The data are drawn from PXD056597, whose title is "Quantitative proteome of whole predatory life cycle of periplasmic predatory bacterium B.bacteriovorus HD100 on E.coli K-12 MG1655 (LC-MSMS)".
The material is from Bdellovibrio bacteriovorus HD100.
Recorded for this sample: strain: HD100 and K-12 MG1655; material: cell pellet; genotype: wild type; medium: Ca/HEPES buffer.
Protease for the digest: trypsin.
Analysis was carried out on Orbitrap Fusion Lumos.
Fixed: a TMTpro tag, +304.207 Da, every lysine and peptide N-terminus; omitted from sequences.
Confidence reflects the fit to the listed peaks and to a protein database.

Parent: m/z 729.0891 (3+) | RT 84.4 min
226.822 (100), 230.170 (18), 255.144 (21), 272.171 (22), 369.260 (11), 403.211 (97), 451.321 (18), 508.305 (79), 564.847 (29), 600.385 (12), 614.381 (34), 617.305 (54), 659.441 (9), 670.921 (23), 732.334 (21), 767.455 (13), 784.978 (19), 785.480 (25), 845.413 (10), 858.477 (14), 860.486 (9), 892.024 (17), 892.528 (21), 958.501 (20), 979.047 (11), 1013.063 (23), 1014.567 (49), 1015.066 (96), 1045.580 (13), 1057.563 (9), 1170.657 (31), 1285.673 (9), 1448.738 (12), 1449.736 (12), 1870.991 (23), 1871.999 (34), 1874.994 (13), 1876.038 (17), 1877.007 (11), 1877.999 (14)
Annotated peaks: {"272.171": "y2 +PR", "403.211": "y3 +M", "617.305": "y5 +VD", "732.334": "y6 +D", "845.413": "y7 +L", "958.501": "y8 +L", "1057.563": "y9 +V", "1170.657": "y10 +L", "1285.673": "y11 +D", "1448.738": "y12 +Y", "369.260": "b1 2+ +K", "508.305": "b3 2+ +YD", "564.847": "b4 2+ +L", "614.381": "b5 2+ +V", "670.921": "b6 2+ +L", "784.978": "b8 2+ +LD", "892.024": "b10 2+ +VD", "255.144": "y2-NH3", "785.480": "b8 2+ M+1", "892.528": "b10 2+ M+1", "1449.736": "y12 M+1"}
Leading candidate: KYDLVLLDVDMPR [low, 50%] or KYDLVILDVDMPR [low, 50%]
I/L variants: identical fragment masses.
Precursor neutral mass: 2184.245 Da